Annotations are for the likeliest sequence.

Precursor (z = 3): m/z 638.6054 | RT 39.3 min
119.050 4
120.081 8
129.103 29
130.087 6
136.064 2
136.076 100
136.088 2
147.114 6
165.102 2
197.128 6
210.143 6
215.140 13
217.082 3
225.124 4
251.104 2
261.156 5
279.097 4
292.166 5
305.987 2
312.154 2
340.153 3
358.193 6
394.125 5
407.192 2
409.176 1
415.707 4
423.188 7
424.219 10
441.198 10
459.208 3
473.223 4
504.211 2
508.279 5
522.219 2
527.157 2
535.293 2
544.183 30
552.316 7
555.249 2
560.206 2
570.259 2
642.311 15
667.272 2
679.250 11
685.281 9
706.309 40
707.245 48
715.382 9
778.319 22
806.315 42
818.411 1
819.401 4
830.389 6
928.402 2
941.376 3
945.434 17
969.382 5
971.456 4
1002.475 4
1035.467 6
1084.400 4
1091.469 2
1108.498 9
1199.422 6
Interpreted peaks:
147.114 → y1+ +K
261.156 → y2+ +N
424.219 → y3+ +Y
552.316 → y4+ +K
715.382 → y5+ +Y
358.193 → y5++
415.707 → y6++ +D
945.434 → y7+ +D
473.223 → y7++
1108.498 → y8+ +Y
544.183 → b4+
707.245 → b5+ +Y
806.315 → b6+ +V
969.382 → b7+ +Y
1084.400 → b8+ +D
1199.422 → b9+ +D
129.103 → y1-H2O+
130.087 → y1-NH3+
407.192 → y3-NH3+
535.293 → y4-NH3+
928.402 → y7-NH3+
1091.469 → y8-NH3+
527.157 → b4-NH3+
679.250 → a5+
778.319 → a6+
251.104 → int. DY-CO
279.097 → int. DY
292.166 → int. YK
394.125 → int. YDD
522.219 → int. DDYK
570.259 → int. DYKY
136.076 → immonium Y
First choice: C(pyrocam)ERDYVYDDYKYNK (fair)
Observed mass: 1912.794 Da

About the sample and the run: Biological source: Clostridioides difficile 630. The study characterises CotL, a spore coat protein of Clostridioides difficile needed for assembly of the spore coat and exosporium. Shotgun proteomics of purified spores was used to identify spore proteins. Only one run, from strain 630 spores, is deposited here. Sample details: strain: 630; material: spores; extract: total spore proteins, urea 8 M. Cleavage enzyme: trypsin. The measurements used Q Exactive HF as the mass spectrometer and HCD for fragmentation.